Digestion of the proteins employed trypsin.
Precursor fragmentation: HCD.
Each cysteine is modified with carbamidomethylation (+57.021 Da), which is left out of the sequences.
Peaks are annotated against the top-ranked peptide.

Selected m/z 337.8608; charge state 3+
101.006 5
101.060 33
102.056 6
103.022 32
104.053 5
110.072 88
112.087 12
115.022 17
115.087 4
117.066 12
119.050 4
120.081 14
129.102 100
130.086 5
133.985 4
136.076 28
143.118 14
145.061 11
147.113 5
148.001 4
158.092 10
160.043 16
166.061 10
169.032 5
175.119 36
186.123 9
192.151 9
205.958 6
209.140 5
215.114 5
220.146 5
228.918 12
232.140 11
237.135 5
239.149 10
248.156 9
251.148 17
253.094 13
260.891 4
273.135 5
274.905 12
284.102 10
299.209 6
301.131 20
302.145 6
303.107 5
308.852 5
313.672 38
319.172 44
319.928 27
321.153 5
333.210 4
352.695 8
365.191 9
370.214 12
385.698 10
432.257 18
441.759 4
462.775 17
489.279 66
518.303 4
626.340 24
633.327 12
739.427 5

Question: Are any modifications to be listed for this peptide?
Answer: No, none to report.

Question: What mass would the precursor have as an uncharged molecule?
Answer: The value is 1010.561 Da, the product of (m/z − 1.00728) and 3.

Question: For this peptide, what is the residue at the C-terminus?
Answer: Arginine [R].

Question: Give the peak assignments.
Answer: immonium H at 110.072, immonium R-NH3 at 112.087, a_2 at 117.066, b_2 at 145.061, y_1-NH3 at 158.092, y_1 at 175.119, int GK at 186.123, y_2-NH3 at 215.114, y_2 at 232.140, int GKL at 299.209, y_3-NH3 at 302.145, y_9^3+ at 308.852, y_6^2+ at 313.672, y_3 at 319.172, y_7^2+ at 370.214, y_4 at 432.257, y_9^2+ at 462.775, y_5 at 489.279, y_6 at 626.340, y_7 at 739.427

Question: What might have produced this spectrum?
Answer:
  SGKLHGLSGR (99%)